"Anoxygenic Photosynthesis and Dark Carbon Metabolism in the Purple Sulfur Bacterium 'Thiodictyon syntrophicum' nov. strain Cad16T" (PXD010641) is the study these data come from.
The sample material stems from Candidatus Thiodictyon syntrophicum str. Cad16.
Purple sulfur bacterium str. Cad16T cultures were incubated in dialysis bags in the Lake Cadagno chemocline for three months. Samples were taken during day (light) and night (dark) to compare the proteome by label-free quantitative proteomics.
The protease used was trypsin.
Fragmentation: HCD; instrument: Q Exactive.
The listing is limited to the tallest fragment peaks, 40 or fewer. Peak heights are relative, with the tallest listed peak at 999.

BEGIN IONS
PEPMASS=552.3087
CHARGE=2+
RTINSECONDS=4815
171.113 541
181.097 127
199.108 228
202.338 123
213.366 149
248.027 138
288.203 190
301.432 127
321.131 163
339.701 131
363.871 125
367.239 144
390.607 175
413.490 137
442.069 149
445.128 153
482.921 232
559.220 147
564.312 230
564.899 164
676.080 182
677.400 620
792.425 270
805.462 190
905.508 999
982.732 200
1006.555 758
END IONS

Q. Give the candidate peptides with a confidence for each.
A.
  PTIDLFELR	99%

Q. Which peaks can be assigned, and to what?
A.
mz,ion
905.508,y7
1006.555,y8
677.400,y5
171.113,a2
792.425,y6
564.312,y4
199.108,b2
288.203,y2
181.097,b2-H2O

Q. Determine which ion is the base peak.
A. At m/z 905.508: y7, corresponding to the last 7 residues (IDLFELR), charge 1+.

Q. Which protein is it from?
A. Uncharacterized protein (THSYN_03705, A0A2K8U3J5), residues 2 to 10.